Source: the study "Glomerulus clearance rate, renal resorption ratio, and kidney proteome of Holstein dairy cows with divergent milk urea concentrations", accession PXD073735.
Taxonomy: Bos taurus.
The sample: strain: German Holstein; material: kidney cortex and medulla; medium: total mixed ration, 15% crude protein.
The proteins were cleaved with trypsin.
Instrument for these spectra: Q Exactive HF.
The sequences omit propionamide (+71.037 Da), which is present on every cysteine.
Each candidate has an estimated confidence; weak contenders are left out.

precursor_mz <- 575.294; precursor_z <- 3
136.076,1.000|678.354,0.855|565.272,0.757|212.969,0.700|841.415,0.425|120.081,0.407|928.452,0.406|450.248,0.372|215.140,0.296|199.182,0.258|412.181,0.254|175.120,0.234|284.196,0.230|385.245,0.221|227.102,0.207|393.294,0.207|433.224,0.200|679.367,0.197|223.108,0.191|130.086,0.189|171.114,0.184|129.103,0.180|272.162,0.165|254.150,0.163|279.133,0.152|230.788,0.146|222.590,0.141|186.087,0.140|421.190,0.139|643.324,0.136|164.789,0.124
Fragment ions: [(175.120, "y1"), (450.248, "y3"), (565.272, "y4"), (678.354, "y5"), (841.415, "y6"), (928.452, "y7"), (171.114, "b2"), (284.196, "b3"), (385.245, "b4"), (433.224, "y3-NH3"), (186.087, "GQ internal"), (215.140, "IT internal"), (227.102, "PE internal"), (254.150, "GIT-H2O internal"), (272.162, "GIT internal"), (412.181, "PEGQ internal"), (120.081, "immonium F"), (136.076, "immonium Y")]
Leading candidate: LGITPEGQSYLDQFR (0.99)
Mods: none
Elemental formula: C77H118N20O25
Share of listed intensity explained: 70%
Bond coverage: 9 of 14
Organism: Bos taurus
Measured neutral mass: 1722.860 Da